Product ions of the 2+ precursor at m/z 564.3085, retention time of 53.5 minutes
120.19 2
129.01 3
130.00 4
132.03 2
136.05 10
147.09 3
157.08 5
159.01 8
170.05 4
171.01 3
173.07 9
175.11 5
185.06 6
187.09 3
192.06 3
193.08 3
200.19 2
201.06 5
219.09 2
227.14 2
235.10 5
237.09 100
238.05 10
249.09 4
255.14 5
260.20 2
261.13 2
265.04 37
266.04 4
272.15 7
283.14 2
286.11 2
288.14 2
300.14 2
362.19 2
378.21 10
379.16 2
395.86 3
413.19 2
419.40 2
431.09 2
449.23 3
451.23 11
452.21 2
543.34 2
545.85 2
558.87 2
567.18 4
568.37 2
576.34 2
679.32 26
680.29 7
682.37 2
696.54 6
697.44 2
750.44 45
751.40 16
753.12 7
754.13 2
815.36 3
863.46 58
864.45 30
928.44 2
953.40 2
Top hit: TYLESRIVF
Confidence: about even
Measured neutral mass: 1126.602 Da
Peak annotations: 120.19 [immonium F], 136.05 [immonium Y], 237.09 [a2], 265.04 [y2 or b2], 378.21 [b3 or y3], 750.44 [y6], 751.40 [y6 isotope], 863.46 [y7], 864.45 [y7 isotope]

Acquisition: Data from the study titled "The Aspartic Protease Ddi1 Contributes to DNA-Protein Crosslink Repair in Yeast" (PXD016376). The sample analysed here came from Saccharomyces cerevisiae. Experimental condition: material: chromatin fraction. The peptides come from proteins digested with trypsin. Spectra were acquired by HCD fragmentation; the instrument was Orbitrap Fusion. Fragment masses are of low resolution, good to about 0.5 m/z.